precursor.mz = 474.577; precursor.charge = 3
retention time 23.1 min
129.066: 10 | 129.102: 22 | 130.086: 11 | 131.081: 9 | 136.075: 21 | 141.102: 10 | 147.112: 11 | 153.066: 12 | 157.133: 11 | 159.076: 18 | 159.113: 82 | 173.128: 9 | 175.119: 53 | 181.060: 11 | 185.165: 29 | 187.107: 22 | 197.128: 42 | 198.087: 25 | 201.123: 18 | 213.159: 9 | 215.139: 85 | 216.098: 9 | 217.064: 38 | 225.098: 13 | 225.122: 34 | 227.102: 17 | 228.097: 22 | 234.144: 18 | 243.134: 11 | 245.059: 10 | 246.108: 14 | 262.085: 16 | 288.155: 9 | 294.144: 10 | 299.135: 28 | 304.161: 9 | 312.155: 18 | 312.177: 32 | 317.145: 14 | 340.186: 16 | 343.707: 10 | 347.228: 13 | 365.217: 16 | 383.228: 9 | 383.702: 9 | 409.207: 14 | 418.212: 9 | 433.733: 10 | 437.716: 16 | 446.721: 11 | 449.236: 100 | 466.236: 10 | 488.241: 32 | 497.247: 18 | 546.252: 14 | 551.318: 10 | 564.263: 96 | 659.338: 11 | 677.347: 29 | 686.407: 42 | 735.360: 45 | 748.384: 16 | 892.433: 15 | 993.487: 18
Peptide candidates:
  ELSVTGSAIN[Deamidated]HHR - confident
PTMs: deamidation on N10
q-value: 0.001
Precursor neutral mass: 1420.709 Da
Assignments: 175.119 y1, 312.177 y2, 449.236 y3, 225.122 y3^2+, 564.263 y4, 677.347 y5, 748.384 y6, 418.212 y7^2+, 892.433 y8, 446.721 y8^2+, 993.487 y9, 497.247 y9^2+, 243.134 b2, 546.252 y4-H2O, 409.207 y7-H2O^2+, 437.716 y8-H2O^2+, 488.241 y9-H2O^2+, 312.155 b3-H2O, 215.139 a2, 131.081 TG-CO internal, 159.076 TG internal, 159.113 SV-CO internal, 173.128 LS-CO internal, 187.107 SV internal, 198.087 GSA-H2O internal, 201.123 LS internal, 216.098 GSA internal, 228.097 TGS-H2O internal, 246.108 TGS internal, 288.155 SVT internal, 317.145 TGSA internal

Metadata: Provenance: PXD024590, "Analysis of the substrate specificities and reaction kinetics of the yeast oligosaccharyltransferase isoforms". Sample from Saccharomyces cerevisiae. The study compares the two isoforms of the yeast oligosaccharyltransferase complex, containing either Ost3p or Ost6p, purified from engineered strains that express only one isoform. Mass spectrometry of the purified complexes measured glycosylation site occupancy (after EndoH treatment) and site-specific glycan profiles on the complex glycoproteins Stt3p, Wbp1p and Ost1p. Kinetic assays with synthetic peptides and lipid-linked oligosaccharides were done separately by UPLC. Immunopurified OST complexes (Ost4-1D4 tag) digested by FASP with trypsin; for site occupancy, peptides deglycosylated with EndoH; C18 ZipTip desalting; nanoLC C18 on Q Exactive, HCD data-dependent MS/MS (400–2000 m/z for occupancy, 800–2000 m/z for glycoprofiling). The sample: strain: BY4742 derivative; material: purified oligosaccharyltransferase complex; genotype: OST3 complex only (ost6 deletion, OST3 overexpression, OST4-1D4 tag); extract: tryptic peptides, EndoH deglycosylated. Proteins were proteolysed with trypsin. Which instrument and fragmentation? Q Exactive and HCD.